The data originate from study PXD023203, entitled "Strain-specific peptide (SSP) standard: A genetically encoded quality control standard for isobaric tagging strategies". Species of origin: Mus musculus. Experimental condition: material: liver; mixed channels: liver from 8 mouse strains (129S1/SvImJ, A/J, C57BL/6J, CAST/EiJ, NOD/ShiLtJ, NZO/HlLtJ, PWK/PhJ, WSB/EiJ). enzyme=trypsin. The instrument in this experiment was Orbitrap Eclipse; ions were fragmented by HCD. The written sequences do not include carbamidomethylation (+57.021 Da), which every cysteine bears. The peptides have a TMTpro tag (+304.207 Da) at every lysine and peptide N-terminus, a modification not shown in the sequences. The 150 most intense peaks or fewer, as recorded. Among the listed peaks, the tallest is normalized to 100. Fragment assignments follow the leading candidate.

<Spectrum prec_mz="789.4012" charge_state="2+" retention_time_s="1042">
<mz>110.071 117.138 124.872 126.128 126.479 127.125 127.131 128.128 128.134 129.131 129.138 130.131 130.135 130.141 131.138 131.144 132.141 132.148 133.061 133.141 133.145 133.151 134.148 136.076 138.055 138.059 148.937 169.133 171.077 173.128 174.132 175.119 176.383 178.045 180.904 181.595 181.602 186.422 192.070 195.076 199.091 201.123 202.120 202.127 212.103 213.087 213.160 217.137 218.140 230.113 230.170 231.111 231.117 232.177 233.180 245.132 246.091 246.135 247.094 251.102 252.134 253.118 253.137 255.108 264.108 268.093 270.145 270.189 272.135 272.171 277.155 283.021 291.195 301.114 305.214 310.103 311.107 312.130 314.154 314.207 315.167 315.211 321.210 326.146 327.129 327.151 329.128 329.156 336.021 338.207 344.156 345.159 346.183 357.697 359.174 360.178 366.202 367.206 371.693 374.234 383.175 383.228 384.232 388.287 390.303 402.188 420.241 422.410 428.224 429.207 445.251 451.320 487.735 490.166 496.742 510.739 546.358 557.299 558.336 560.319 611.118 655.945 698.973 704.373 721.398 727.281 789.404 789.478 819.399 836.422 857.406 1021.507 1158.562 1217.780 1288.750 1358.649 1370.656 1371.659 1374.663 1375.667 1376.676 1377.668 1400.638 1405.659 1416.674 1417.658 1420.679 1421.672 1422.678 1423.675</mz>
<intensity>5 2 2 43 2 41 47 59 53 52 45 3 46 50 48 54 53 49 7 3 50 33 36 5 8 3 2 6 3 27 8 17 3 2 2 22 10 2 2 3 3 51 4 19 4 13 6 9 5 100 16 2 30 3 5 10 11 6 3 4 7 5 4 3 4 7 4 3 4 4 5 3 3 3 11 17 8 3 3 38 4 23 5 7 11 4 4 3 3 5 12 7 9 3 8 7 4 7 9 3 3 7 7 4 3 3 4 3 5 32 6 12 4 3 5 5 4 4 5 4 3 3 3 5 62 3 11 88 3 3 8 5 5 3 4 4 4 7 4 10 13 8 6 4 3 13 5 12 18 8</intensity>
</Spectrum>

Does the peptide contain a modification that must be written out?
Yes. Modification(s): formylation on S1.

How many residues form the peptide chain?
It has 11 residues.

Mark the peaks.
H immonium = 110.071 | tag reporter = 126.128 | tag reporter = 127.125 | tag reporter = 127.131 | tag reporter = 128.128 | tag reporter = 128.134 | tag reporter = 129.131 | tag reporter = 129.138 | tag reporter = 130.131 | tag reporter = 130.135 | tag reporter = 130.141 | tag reporter = 131.138 | tag reporter = 131.144 | tag reporter = 132.141 | tag reporter = 132.148 | tag reporter = 133.141 | tag reporter = 133.145 | tag reporter = 133.151 | tag reporter = 134.148 | Y immonium = 136.076 | y1 = 175.119 | y2-NH3 = 272.135 | int(GQD) = 301.114 | intact tag = 305.214 | y3-NH3 = 329.156 | y3 = 346.183 | b1 = 420.241 | y4-NH3 = 428.224 | b5^2 = 429.207 | y4 = 445.251 | b6^2 = 510.739 | b2 = 557.299 | y5 = 558.336 | y6-NH3 = 704.373 | y6 = 721.398 | p^2 = 789.404 | y7-NH3 = 819.399 | y7 = 836.422 | b5 = 857.406 | y9 = 1021.507 | y10 = 1158.562

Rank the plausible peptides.
S(fo)HGQDYLVGNR [high, 90%]